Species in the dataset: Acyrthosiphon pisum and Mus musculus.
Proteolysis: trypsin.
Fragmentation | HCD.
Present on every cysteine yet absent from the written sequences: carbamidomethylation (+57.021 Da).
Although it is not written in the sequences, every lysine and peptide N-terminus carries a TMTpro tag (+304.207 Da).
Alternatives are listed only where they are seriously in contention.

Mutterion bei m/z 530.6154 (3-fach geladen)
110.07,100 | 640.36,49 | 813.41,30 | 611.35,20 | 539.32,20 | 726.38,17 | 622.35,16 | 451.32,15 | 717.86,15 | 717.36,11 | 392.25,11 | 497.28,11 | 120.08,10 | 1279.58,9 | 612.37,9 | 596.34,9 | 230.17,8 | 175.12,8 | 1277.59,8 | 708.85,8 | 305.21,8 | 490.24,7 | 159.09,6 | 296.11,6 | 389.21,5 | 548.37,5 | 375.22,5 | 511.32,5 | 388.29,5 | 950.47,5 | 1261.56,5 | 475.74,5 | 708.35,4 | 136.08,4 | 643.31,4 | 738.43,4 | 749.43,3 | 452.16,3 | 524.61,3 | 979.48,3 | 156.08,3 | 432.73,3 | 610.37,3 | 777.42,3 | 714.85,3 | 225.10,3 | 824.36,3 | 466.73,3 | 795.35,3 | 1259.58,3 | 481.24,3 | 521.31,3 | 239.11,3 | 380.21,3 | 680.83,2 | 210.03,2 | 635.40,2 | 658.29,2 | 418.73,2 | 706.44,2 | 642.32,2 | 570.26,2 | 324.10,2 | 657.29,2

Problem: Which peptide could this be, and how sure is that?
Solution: SFTHSDCK
Est. probability: 99%

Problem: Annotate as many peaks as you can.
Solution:
110.07 imm H
120.08 imm F
225.10 internal-HS
239.11 internal-TH
305.21 cleaved tag
380.21 b4-H2O²⁺
389.21 b4²⁺
392.25 b1
432.73 b5²⁺
451.32 y1
466.73 y5-H2O²⁺
475.74 y5²⁺
481.24 b6-H2O²⁺
490.24 b6²⁺
511.32 a2
521.31 b2-H2O
524.61 precursor-H2O³⁺
539.32 b2
570.26 b7²⁺
611.35 y2
612.37 a3
622.35 b3-H2O
640.36 b3
726.38 y3
749.43 a4
777.42 b4
813.41 y4
950.47 y5
979.48 b6